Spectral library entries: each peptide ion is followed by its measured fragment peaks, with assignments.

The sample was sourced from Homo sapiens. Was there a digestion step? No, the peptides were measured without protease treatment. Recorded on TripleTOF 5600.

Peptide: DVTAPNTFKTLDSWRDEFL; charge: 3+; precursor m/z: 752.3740
110.076 293
120.083 554 imm(F)
136.077 898
136.084 384
159.088 351
187.107 999 a2+
187.113 773
212.101 367
212.108 227
221.098 229
257.201 702
283.138 246 internal APN
298.140 535 b3-H2O+
298.150 291
316.146 302 b3+
366.180 207
369.187 368
373.234 441
429.200 259
469.219 258
607.276 242
623.289 254
625.297 228
631.304 259
637.207 245
679.344 269 y5+
682.319 273
862.353 221
934.938 245
934.946 342
934.960 491 y15++
934.977 342
934.984 294
934.995 491
935.010 342
947.470 224
952.442 246
952.451 343 y7+
952.463 396
952.474 391
952.500 242
1021.005 452 y17++
1021.017 452
1021.040 447
1067.470 605
1067.487 253 y8+
1067.514 352
1073.400 237
1103.550 234
1180.565 209 y9+
1180.585 386
1281.573 260
1281.593 478
1281.611 473 y10+
1409.669 214
1409.729 472 y11+
1409.749 214
1938.941 421
2023.907 241
2039.945 302
2040.049 302
2583.297 258
3214.389 368
3390.651 302
Estimated confidence: 99%

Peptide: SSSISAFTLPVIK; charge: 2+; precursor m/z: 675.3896
110.071 315
120.075 277
120.082 418 imm(F)
120.087 232
129.103 280 y1-H2O+
197.120 351
197.126 279
197.130 504
244.089 838
244.094 696 b3-H2O+
251.151 266
257.208 226
260.197 264 y2+
262.103 259 b3+
310.197 227
310.212 282
320.156 237
329.176 339
329.183 225
357.174 232 b4-H2O+
357.195 225
375.179 241
389.170 239
401.239 340
456.298 299
456.306 700
456.313 700
456.320 847 y4+
456.327 999
456.336 548
517.167 343
517.174 276
517.187 276
569.396 261 y5+
655.430 216
749.378 425
777.353 280
817.508 229
817.512 457
817.520 284 y7+
865.521 232
869.389 284
888.556 234 y8+
888.564 234
888.594 234
975.559 300
975.564 241
975.568 417
975.577 899
975.586 482 y9+
975.594 417
975.599 358
975.603 599
975.608 358
975.612 482
975.625 358
975.630 241
975.634 482
1088.690 250
1133.579 215
1211.569 224
1431.725 268
1621.656 278
2143.181 242
Estimated confidence: 99%

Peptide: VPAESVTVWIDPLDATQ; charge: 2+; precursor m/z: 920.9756
130.051 238 y1-NH3+
147.076 330 y1+
159.092 144 imm(W)
169.099 155
230.111 138 y2-H2O+
248.126 593 y2+
270.148 134
298.140 904 internal PAE
301.152 156 y3-H2O+
326.171 999 internal IDP
367.162 262
367.177 115
369.214 290 a4+
385.168 192 internal PAES
385.180 170
397.206 503 b4+
397.228 155
415.198 158 internal WID
425.166 130
441.183 106
441.195 203 internal DPLD
441.206 268
456.252 156 a5+
466.226 385 b5-H2O+
466.239 295
480.243 171
480.256 152
484.231 194
484.242 218 b5+
484.253 134
498.258 128 internal PLDAT
512.237 171
512.252 153 internal WIDP
567.269 268
567.280 360
583.307 169 b6+
585.295 175 internal PAESVT
613.276 114
626.320 139 y6-H2O+
644.313 115
644.334 313 y6+
644.349 109
648.330 116
648.342 109
648.353 140
666.329 200
666.339 232 b7-H2O+
666.353 458
666.377 116
684.335 130
684.346 171
684.357 198 b7+
684.369 149
684.378 130
765.392 106
765.415 273 b8-H2O+
765.432 146
783.409 127
783.421 188 b8+
783.437 228
783.453 133
969.505 120 b9+
1058.527 160 y9+
1082.602 117 b10+
Estimated confidence: 99%